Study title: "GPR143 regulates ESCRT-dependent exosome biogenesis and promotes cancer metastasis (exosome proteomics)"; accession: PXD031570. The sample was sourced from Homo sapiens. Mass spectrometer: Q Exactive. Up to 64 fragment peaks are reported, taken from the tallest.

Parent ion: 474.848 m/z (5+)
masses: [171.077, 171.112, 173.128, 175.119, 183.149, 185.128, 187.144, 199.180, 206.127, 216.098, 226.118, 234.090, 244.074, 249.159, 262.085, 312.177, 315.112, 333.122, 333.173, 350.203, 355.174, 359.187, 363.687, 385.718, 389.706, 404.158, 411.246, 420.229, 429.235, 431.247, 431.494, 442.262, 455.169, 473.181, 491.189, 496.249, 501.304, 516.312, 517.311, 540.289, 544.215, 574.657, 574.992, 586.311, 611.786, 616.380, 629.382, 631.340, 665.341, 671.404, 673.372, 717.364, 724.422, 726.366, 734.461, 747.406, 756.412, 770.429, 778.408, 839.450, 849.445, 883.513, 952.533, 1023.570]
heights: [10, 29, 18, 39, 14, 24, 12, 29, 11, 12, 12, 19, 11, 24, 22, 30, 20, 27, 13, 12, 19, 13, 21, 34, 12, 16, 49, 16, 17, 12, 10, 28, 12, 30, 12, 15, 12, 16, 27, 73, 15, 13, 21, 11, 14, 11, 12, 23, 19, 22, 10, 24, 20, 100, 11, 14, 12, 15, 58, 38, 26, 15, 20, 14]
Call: C[+57.0215]TAASASPLHTHLALLWEVHR [99%]
Explained intensity: 51%; Source protein: Prostaglandin F2 receptor negative regulator (PTGFRN, Q9P2B2); Protein positions: 169-189; Neutral mass: 2369.204 Da; Residues the ladder does not order: C1-T2, A6-S7, P8-L9, H10-L13
Fragment ions: 175.119 [y1], 185.128 [LA internal], 206.127 [y3++], 234.090 [a2], 244.074 [b2-H2O], 262.085 [b2], 312.177 [y2], 315.112 [b3-H2O], 333.122 [b3], 355.174 [y5-NH3++], 363.687 [y5++], 404.158 [b4], 411.246 [y3], 420.229 [y6++], 473.181 [b5-H2O], 491.189 [b5], 540.289 [y4], 544.215 [b6-H2O], 574.657 [y14+++], 574.992 [y14+++ iso1], 586.311 [PLHTH internal], 726.366 [y5], 747.406 [y12-H2O++], 756.412 [y12++], 839.450 [y6], 952.533 [y7], 1023.570 [y8]